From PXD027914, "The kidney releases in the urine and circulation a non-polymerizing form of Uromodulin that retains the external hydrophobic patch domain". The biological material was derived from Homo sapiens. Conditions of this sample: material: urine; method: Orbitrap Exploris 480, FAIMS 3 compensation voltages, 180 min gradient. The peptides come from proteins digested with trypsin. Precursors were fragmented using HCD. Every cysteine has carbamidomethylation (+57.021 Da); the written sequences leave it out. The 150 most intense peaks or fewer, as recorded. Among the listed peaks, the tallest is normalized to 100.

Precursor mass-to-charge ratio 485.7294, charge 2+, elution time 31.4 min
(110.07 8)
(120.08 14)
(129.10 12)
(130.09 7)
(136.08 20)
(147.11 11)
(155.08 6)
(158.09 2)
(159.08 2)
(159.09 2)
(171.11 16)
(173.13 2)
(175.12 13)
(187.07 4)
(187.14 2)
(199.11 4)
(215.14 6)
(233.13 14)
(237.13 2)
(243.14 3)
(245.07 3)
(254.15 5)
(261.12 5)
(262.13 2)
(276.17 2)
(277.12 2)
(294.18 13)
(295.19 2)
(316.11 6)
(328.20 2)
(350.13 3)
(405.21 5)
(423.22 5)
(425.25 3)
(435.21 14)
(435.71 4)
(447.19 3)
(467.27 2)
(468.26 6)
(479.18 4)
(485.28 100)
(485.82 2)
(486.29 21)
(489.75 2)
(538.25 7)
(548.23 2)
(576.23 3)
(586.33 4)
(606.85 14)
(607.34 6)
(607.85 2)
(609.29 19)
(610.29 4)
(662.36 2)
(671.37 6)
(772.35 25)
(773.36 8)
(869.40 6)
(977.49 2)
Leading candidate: TPYADEFK [0.99]
Molecular formula: C45H63N9O15; Calculated monoisotopic mass: 969.4444 Da; Precursor error: -0.1 ppm; Intensity explained: 52%; Bond coverage: 7 of 7; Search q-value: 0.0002; Precursor neutral mass: 969.444 Da; Residues the ladder does not order: none
Matched peaks: 147.11 y1, 294.18 y2, 423.22 y3, 538.25 y4, 609.29 y5, 772.35 y6, 869.40 y7, 435.21 y7(2+), 199.11 b2, 548.23 b5, 129.10 y1-H2O, 130.09 y1-NH3, 276.17 y2-H2O, 405.21 y3-H2O, 171.11 a2, 159.08 AD-CO internal, 187.07 AD internal, 233.13 PY-CO internal, 261.12 PY internal, 277.12 EF internal, 316.11 ADE internal, 350.13 YAD internal, 447.19 PYAD internal, 479.18 YADE internal, 576.23 PYADE internal, 120.08 imm(F), 136.08 imm(Y), 262.13 PY internal M+1, 295.19 y2 M+1, 435.71 y7(2+) M+1, 610.29 y5 M+1, 773.36 y6 M+1